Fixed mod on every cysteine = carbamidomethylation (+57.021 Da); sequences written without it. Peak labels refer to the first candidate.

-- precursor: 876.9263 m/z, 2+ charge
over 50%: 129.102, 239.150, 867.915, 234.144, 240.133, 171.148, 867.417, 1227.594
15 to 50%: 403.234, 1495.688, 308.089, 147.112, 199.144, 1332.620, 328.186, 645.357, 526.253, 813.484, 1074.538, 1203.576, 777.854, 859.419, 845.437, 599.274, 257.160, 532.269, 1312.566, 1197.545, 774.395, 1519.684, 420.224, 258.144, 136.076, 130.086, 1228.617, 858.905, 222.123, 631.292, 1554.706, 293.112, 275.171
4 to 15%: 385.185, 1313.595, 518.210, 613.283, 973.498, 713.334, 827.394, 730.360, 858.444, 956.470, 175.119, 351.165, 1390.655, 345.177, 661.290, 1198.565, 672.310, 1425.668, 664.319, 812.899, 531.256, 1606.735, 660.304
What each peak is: y1 +K 147.112 | y2 +S 234.144 | y4 +YE 526.253 | y10 1197.545 | y10(2+) 599.274 | y11 +D 1312.566 | y12 +I 1425.668 | y12(2+) 713.334 | y13 +E 1554.706 | y13(2+) 777.854 | y14(2+) +V 827.394 | b2 +VV 199.144 | b3 +E 328.186 | b11 1227.594 | b12 +Y 1390.655 | b13 +E 1519.684 | b14 +S 1606.735 | y1-H2O 129.102 | y1-NH3 130.086 | y3-H2O 345.177 | a2 171.148 | parent-H2O(2+) 867.915 | immonium Y 136.076
Best hit: VVEIDSGRQQDYESK (99%)
Modified residues: none | Formula: C73H117N21O29 | Calculated monoisotopic mass: 1751.8326 Da | Precursor mass error: +3.1 ppm | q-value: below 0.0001 | From protein: Lamin A (lmna, B3DKC5) | Protein's organism: Danio rerio
Apparently also in the isolation window: QKYEETQAELEGAQK [z=2] - b2 257.160 | y2 275.171 | b3 420.224 | y5 532.269 | y6 645.357 | y7 774.395 | y8 845.437 | y9 973.498 | y10 1074.538 | y11 1203.576 | y12 1332.620 | y13 1495.688

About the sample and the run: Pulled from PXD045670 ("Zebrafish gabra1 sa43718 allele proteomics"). Source organism: Danio rerio. The digest was prepared with trypsin. The data come from Q Exactive.